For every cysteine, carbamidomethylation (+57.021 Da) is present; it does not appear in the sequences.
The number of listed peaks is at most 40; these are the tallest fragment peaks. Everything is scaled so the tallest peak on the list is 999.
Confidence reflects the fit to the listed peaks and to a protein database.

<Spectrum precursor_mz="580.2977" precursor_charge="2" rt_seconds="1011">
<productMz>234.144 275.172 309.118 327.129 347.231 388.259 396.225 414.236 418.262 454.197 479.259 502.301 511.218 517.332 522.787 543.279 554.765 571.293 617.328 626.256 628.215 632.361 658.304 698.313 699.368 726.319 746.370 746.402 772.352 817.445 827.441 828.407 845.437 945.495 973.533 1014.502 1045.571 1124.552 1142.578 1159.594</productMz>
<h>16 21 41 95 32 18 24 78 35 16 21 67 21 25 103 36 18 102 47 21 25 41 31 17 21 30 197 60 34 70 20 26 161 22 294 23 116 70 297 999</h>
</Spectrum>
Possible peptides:
1) DAKVEDNIAGK [99%]
Modifications: none; Formula: C48H82N14O19; Mass error: -6.2 ppm; Backbone bonds with an ion: 8 of 10; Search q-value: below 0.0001; Protein match: Catalase-peroxidase (katG, O31066); Position in protein: 2-12; Organism: Caulobacter vibrioides; Measured neutral mass: 1158.581 Da; Order not fixed by the main ion series: A9-K11
Annotated peaks: 275.17 y3+, 388.26 y4+, 396.23 b4-H2O+, 414.24 b4+, 502.30 y5+, 522.79 y10++, 543.28 b5+, 571.29 precursor-H2O++, 617.33 y6+, 658.30 b6+, 746.37 y7+, 772.35 b7+, 828.41 y8-NH3+, 845.44 y8+, 973.53 y9+, 1159.59 precursor+

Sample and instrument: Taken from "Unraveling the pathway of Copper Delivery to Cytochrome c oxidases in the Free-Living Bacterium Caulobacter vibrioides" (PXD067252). The sample comes from Caulobacter vibrioides NA1000. The proteins had been digested by trypsin. The instrument was timsTOF Pro.